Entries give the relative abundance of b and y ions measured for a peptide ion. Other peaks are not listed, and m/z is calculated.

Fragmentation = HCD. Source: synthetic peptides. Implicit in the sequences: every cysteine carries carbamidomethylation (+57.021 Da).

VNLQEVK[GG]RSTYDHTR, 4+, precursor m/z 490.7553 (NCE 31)
175.119 <70> (y(1)) | 207.116 <40> (y(3)²⁺) | 214.119 <400> (b(2)) | 264.630 <30> (y(4)²⁺) | 276.167 <50> (y(2)) | 327.203 <90> (b(3))
346.162 <40> (y(5)²⁺) | 413.226 <290> (y(3)) | 426.550 <20> (y(9)³⁺) | 459.573 <50> (y(10)³⁺) | 502.587 <80> (y(11)³⁺) | 518.252 <140> (y(8)²⁺)
528.253 <80> (y(4)) | 545.273 <180> (y(12)³⁺) | 582.968 <360> (y(13)³⁺) | 584.304 <30> (b(5)) | 620.982 <170> (y(14)³⁺) | 639.321 <210> (y(9)²⁺)
688.855 <330> (y(10)²⁺) | 691.316 <90> (y(5)) | 753.376 <999> (y(11)²⁺) | 792.363 <30> (y(6)) | 817.406 <839> (y(12)²⁺) | 873.948 <30> (y(13)²⁺)

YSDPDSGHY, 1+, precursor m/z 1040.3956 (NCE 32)
319.140 <480> (y(2)) | 366.130 <30> (b(3)) | 376.162 <200> (y(3)) | 463.194 <350> (y(4)) | 578.221 <70> (y(5)) | 665.241 <20> (b(6))
675.273 <999> (y(6)) | 722.263 <60> (b(7)) | 790.300 <90> (y(7)) | 859.322 <230> (b(8)) | 877.332 <110> (y(8))

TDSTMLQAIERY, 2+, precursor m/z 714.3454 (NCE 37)
182.081 <60> (y(1)) | 217.082 <929> (b(2)) | 304.114 <220> (b(3)) | 338.182 <440> (y(2)) | 405.162 <80> (b(4)) | 467.225 <340> (y(3))
536.202 <50> (b(5)) | 580.309 <340> (y(4)) | 649.286 <20> (b(6)) | 651.346 <839> (y(5)) | 779.405 <969> (y(6)) | 892.489 <999> (y(7))
1023.529 <529> (y(8)) | 1124.577 <220> (y(9)) | 1211.609 <290> (y(10)) | 1326.636 <40> (y(11))